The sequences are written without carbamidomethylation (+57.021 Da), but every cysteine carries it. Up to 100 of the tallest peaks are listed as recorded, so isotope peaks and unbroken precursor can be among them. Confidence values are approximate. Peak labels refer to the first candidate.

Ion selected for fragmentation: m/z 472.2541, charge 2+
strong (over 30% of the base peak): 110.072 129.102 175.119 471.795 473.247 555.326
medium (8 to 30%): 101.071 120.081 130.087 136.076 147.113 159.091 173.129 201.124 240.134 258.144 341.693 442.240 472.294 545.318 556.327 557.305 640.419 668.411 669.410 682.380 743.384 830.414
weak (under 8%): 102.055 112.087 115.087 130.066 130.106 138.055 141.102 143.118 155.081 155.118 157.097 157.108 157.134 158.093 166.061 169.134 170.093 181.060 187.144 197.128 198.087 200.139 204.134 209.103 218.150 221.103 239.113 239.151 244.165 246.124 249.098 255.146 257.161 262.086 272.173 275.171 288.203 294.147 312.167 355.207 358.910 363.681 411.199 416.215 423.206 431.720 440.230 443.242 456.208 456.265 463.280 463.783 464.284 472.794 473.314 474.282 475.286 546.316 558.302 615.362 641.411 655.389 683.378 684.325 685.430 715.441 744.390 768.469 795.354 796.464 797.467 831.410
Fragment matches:
m/z 110.07: Imm-H
m/z 129.10: y1-H2O
m/z 130.09: y1-NH3
m/z 130.11: y1-H2O 13C
m/z 147.11: y1
m/z 159.09: Imm-W
m/z 173.13: a2
m/z 200.14: y2-H2O
m/z 201.12: b2
m/z 218.15: y2
m/z 355.21: y3
m/z 363.68: b6++
m/z 411.20: int TTHA
m/z 557.31: y5
m/z 743.38: y6
m/z 744.39: y6 13C
m/z 830.41: y7
m/z 831.41: y7 13C
ID: LSWTTHAK
Certainty: 99%
Elemental formula: C43H66N12O12
Mass error: +1.4 ppm
Explained intensity: 29%
Organism: Homo sapiens

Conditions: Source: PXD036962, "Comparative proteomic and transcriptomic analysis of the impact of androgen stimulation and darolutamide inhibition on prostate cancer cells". Sample species: Homo sapiens. Experimental condition: strain: VCaP; material: prostate cancer cell line. Digestion: trypsin. MS2 spectra: HCD, acquired on Q Exactive Plus.